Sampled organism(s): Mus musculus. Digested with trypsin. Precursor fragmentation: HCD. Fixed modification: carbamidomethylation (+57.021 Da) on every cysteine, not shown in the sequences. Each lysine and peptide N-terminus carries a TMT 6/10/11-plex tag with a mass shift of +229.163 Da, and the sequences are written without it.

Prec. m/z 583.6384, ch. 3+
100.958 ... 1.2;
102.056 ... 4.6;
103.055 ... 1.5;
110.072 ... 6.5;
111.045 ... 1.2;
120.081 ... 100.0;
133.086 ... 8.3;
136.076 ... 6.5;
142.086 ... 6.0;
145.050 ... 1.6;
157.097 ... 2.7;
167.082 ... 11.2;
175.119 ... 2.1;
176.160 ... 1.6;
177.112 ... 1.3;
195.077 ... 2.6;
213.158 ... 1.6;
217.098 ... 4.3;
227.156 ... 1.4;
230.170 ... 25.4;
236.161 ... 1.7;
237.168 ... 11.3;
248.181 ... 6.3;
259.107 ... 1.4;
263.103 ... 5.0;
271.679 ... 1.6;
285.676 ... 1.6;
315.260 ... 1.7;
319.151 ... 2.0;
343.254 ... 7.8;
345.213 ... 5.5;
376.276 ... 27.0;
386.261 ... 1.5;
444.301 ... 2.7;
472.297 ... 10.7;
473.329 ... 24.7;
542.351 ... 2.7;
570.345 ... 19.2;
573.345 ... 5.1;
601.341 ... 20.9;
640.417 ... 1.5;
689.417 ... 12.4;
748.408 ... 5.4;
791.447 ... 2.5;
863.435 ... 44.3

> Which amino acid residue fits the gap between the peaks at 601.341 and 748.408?
Subtraction gives 147.067, which matches the residue mass of phenylalanine (F) (147.068).

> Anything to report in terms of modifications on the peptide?
Yes. On the peptide: phosphorylation on S8.

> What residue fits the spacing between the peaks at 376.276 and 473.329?
The gap comes to 97.053. The residue that fits is proline (P), residue mass 97.053.

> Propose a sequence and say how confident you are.
LEEFDVFS(+79.97)PK, 0.99

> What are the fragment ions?
102.056,immonium E
120.081,immonium F
230.170,cleaved tag
237.168,y_2++
263.103,internal FD
271.679,y_3-H3PO4++
315.260,a_1
343.254,b_1
345.213,y_4-H3PO4++
376.276,y_1
444.301,a_2
472.297,b_2
473.329,y_2
542.351,y_3-H3PO4
573.345,a_3
601.341,b_3
689.417,y_4-H3PO4
748.408,b_4
863.435,b_5

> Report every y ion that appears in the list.
y1 and y2.

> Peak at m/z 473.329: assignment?
That's y_2 at m/z 473.329, in other words the last 2 residues (PK), charge 1+.

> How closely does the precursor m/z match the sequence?
Computed m/z 583.6353, giving +5.4 ppm error.